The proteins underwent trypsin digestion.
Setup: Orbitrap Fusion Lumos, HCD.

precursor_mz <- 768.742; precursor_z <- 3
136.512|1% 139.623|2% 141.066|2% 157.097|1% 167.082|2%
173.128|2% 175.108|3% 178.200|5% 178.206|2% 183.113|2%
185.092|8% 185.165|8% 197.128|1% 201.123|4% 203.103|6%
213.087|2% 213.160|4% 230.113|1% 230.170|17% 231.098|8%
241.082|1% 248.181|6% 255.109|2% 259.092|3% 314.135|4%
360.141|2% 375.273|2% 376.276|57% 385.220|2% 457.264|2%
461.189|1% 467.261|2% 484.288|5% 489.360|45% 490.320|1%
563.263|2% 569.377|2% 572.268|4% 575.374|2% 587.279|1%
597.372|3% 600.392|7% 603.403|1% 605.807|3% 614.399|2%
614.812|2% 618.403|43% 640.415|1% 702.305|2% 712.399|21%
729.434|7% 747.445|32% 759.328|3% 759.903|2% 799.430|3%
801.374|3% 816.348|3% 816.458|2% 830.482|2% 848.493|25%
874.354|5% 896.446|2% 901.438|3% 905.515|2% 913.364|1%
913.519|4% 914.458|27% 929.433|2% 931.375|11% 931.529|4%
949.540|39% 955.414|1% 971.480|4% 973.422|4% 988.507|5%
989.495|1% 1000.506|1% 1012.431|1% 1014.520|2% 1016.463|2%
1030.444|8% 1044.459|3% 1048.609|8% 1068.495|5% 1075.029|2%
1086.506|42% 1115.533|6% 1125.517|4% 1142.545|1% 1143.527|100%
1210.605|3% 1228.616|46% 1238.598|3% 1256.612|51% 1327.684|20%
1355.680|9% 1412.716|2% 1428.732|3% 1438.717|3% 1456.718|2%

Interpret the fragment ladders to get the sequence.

The precursor appears at m/z 768.742 with charge 3+; its neutral mass is 2303.204 Da.

Here is the y series, read from the C-terminus and starting from water plus a proton (19.018):
y1 376.276: +357.258 = K(+229.16)
y2 489.360: +113.084 = L/I
y3 618.403: +129.043 = E
y4 747.445: +129.042 = E
y5 848.493: +101.048 = T
y6 949.540: +101.047 = T
y7 1048.609: +99.069 = V
Going from the last y ion to the whole peptide (MH+): 1255.60 = a gap of unknown composition

Start at 1.007 (a proton) and follow the b series from the N-terminus:
b2 213.160: +212.153 = possibly L/I + V (order not shown)
b4 484.288: +271.128 = possibly D + R (order not shown)
b5 597.372: +113.084 = L/I
b6 712.399: +115.027 = D
b7 799.430: +87.031 = S
b8 914.458: +115.028 = D
b9 971.480: +57.022 = G
b10 1086.506: +115.026 = D
b11 1143.527: +57.021 = G
b12 1256.612: +113.085 = L/I
b13 1355.680: +99.068 = V
b14 1456.718: +101.038 = T

Partial sequence: [212.153 Da][271.128 Da]LDSDGDGLVTTEELK(+229.16). L = Leu or Ile.

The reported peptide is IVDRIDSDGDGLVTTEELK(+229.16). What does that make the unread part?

212.153: IV, 212.152 by calculation
271.128: DR, 271.128 by calculation
The peptide's calculated mass is 2303.206 Da.

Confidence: confident, 99%
Annotated peaks: internal VT-CO (173.128), internal TT-CO (175.108), internal VT-H2O (183.113), internal TT-H2O (185.092), a2 (185.165), internal VT (201.123), internal TT (203.103), internal TE-H2O (213.087), b2 (213.160), tag ion (230.170), internal TE (231.098), internal EE-H2O (241.082), internal EE (259.092), internal TEE (360.141), y1 (376.276), internal DRI (385.220), internal TTEE (461.189), b4-NH3 (467.261), b4 (484.288), y2 (489.360), b11-H2O²⁺ (563.263), a5 (569.377), b11²⁺ (572.268), b5 (597.372), y3-H2O (600.392), y3 (618.403), b6 (712.399), y4-H2O (729.434), y4 (747.445), b7 (799.430), y5-H2O (830.482), y5 (848.493), b8-H2O (896.446), b8 (914.458), y6-H2O (931.529), y6 (949.540), b9 (971.480), y7 (1048.609), b10-H2O (1068.495), b10 (1086.506), a11 (1115.533), b11-H2O (1125.517), b11 (1143.527), a12 (1228.616), b12-H2O (1238.598), b12 (1256.612), a13 (1327.684), b13 (1355.680), a14 (1428.732), b14-H2O (1438.717), b14 (1456.718)